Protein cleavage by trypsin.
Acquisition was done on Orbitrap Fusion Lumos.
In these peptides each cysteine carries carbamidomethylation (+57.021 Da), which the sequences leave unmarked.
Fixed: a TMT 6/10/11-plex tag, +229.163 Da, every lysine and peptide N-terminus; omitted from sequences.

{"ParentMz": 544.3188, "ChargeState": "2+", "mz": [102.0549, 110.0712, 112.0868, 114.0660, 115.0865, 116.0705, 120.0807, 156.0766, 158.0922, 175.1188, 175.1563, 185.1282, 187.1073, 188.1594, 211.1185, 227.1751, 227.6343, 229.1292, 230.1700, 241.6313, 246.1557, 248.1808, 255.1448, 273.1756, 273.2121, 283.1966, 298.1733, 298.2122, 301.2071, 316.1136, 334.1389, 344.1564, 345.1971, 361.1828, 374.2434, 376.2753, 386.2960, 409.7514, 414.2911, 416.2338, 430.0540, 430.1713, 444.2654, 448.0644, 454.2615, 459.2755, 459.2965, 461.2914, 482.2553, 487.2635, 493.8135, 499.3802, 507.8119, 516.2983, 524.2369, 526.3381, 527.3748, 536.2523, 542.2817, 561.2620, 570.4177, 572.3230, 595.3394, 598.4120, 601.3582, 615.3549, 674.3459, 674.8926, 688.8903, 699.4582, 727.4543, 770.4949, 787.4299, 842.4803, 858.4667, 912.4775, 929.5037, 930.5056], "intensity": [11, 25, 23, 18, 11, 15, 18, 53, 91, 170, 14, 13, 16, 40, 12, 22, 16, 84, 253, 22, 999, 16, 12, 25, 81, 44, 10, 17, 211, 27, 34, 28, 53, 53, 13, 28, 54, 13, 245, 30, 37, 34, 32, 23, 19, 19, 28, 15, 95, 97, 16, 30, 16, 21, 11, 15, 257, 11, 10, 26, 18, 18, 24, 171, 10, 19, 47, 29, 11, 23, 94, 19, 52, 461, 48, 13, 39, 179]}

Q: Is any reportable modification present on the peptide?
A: No, nothing to report.

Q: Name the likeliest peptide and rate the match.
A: ALLAEDAR (99%)

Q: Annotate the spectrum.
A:
imm E	102.0549
imm R-NH3	112.0868
y1-NH3	158.0922
y1	175.1188
int LA	185.1282
int LL	227.1751
y2-NH3	229.1292
intact tag	230.1700
y2	246.1557
a1	273.2121
int LLA	298.2122
b1	301.2071
int AED	316.1136
y3-NH3	344.1564
y3	361.1828
a2	386.2960
b2	414.2911
a3	499.3802
b3	527.3748
y5	561.2620
a4	570.4177
b4	598.4120
y6	674.3459
a5	699.4582
b5	727.4543
y7	787.4299
b6	842.4803

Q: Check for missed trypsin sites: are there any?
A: No site was missed.

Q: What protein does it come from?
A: FAST kinase domain-containing protein 4 (Tbrg4, Q91YM4), residues 117 to 124.

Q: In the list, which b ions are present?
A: b1, b2, b3, b4, b5 and b6.

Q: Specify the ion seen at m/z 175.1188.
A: Ion y1 is the peak at m/z 175.1188: the last residue (R), charge 1+.